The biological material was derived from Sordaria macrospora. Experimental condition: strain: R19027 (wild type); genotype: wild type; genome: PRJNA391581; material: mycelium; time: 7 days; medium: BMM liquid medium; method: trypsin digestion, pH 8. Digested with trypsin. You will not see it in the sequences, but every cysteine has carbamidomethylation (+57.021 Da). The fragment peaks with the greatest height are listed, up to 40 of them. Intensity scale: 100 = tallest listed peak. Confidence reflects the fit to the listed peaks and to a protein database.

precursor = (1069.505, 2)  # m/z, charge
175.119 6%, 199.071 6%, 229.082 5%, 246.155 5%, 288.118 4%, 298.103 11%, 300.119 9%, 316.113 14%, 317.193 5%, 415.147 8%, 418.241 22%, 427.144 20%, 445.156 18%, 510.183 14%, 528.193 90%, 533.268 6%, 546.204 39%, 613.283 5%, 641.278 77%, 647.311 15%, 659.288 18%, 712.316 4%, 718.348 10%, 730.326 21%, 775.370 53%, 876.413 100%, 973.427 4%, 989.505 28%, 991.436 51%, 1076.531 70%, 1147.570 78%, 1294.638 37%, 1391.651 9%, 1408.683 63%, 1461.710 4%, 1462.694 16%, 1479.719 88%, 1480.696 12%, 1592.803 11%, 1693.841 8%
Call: [Acetyl]-ADSETIANFASITGANDTAAR (0.99)
Mods: acetylation on the N-terminus
Molecular formula: C88H140N26O36
Calculated mass: 2136.9924 Da
Bond coverage: 19 of 20
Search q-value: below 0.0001
Source protein: UBX domain-containing protein (SMACR_01455, A0A8S8ZTB5)
Location: 2-22
Organism: Sordaria macrospora
Residues whose order the peaks leave open: A1-D2
Assigned peaks: 175.119 (y1), 246.155 (y2), 317.193 (y3), 418.241 (y4), 533.268 (y5), 647.311 (y6), 718.348 (y7), 775.370 (y8), 876.413 (y9), 989.505 (y10), 1076.531 (y11), 1147.570 (y12), 1294.638 (y13), 1408.683 (y14), 1479.719 (y15), 1592.803 (y16), 1693.841 (y17), 229.082 (b2), 316.113 (b3), 445.156 (b4), 546.204 (b5), 659.288 (b6), 730.326 (b7), 991.436 (b9), 1391.651 (y14-17), 1461.710 (y15-18), 1462.694 (y15-17), 298.103 (b3-18), 427.144 (b4-18), 528.193 (b5-18), 641.278 (b6-18), 712.316 (b7-18), 973.427 (b9-18), 288.118 (a3)